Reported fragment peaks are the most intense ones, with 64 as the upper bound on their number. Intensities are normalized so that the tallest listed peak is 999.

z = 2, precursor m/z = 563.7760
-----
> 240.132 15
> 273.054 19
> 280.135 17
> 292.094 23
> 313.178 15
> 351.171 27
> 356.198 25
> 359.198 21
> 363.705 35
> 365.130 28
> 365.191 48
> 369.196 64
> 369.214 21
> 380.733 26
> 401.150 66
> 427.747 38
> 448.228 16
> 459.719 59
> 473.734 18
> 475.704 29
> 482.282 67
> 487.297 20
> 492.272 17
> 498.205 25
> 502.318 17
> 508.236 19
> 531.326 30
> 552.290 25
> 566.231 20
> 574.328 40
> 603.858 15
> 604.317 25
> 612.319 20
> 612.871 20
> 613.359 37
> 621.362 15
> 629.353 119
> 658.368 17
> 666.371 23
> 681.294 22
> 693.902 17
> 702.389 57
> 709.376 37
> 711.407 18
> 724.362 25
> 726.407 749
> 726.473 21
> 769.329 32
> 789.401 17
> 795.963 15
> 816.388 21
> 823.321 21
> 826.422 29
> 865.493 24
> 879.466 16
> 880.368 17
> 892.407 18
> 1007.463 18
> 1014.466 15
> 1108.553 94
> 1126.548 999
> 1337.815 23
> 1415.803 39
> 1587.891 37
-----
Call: C[Pyro-carbamidomethyl]EKPFLGHR
Probability correct: 0.90
Theoretical neutral mass: 1125.5389 Da | Mass error: -1.3 ppm | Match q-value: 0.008 | Observed mass: 1125.537 Da
Assigned peaks:
273.05 b2
363.71 y6^2
369.20 y3
401.15 b3
427.75 y7^2
482.28 y4
492.27 y8^2
498.21 b4
552.29 int. PFLGH
612.32 y5-17
629.35 y5
709.38 y6-17
726.41 y6
1126.55 precursor

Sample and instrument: The material is from Homo sapiens. The proteins had been digested by trypsin. Instrument of acquisition: timsTOF Pro. Fragment peaks have been charge-reduced to 1+ wherever their charge could be determined.